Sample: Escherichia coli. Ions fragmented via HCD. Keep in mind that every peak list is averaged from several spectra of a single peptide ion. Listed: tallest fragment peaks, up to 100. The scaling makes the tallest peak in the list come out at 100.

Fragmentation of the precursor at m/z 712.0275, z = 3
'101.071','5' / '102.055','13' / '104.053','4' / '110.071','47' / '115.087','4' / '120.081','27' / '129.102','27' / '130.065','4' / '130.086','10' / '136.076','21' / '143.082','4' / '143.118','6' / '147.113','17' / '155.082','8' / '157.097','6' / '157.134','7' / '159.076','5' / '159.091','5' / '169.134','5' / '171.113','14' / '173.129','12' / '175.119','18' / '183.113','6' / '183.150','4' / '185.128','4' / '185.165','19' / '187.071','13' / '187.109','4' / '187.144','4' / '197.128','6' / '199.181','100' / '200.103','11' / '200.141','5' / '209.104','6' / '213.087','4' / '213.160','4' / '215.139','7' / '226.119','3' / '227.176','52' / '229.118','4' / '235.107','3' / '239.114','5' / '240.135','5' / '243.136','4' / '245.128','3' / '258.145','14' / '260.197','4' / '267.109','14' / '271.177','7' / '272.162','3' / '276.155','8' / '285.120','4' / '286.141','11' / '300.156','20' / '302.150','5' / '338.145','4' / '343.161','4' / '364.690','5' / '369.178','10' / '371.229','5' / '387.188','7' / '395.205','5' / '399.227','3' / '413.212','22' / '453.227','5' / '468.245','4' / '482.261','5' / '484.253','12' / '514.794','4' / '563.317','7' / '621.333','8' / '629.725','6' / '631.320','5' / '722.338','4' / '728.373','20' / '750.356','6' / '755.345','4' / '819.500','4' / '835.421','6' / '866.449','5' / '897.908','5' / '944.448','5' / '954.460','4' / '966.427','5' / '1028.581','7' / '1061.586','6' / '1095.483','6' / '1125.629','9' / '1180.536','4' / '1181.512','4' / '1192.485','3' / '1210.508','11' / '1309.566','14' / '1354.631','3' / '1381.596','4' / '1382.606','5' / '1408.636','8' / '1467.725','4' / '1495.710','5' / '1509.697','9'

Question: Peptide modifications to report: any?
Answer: Yes, the peptide is modified: a sodium ion in place of a proton on D10.

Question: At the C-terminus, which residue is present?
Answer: Lysine [K].

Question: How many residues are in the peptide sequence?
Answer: A total of 19 residues.

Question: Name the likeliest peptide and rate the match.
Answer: ILIGEVTVVDESEPFAHEK plus a sodium ion in place of a proton (+21.982 Da), site not determined (firm)

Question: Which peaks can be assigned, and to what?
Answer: 102.055 (E immonium), 110.071 (H immonium), 120.081 (F immonium), 129.102 (y1-18), 130.086 (y1-17), 143.118 (IG-28 internal), 147.113 (y1), 159.076 (GE-28 internal), 171.113 (IG internal), 187.071 (GE internal), 199.181 (a2), 209.104 (AH internal), 227.176 (b2), 229.118 (EV internal), 239.114 (HE-28 internal), 245.128 (PF internal), 258.145 (y2-18), 267.109 (HE internal), 276.155 (y2), 286.141 (GEV internal), 300.156 (IGE internal), 338.145 (AHE internal), 364.690 (y6(2+)), 387.188 (GEVT internal), 395.205 (y3-18), 399.227 (IGEV internal), 413.212 (y3), 453.227 (PFAH internal), 484.253 (y4), 631.320 (y5), 728.373 (y6), 755.345 (y13(2+)), 897.908 (y16(2+)), 944.448 (y8), 954.460 (y17(2+)), 1061.586 (b10), 1192.485 (y10-18), 1210.508 (y10), 1309.566 (y11), 1408.636 (y12), 1509.697 (y13)

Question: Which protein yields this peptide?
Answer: Bifunctional aldehyde-alcohol dehydrogenase AdhE (adhE, P0A9Q7), residues 318 to 336.

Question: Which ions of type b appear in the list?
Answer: b2 and b10.

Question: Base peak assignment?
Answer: The peak at m/z 199.181 comes from a2, that is, the first 2 residues (IL), charge 1+, minus CO.

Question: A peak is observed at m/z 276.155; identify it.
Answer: Ion: y2. m/z: 276.155. Corresponds to the last 2 residues (EK), charge 1+.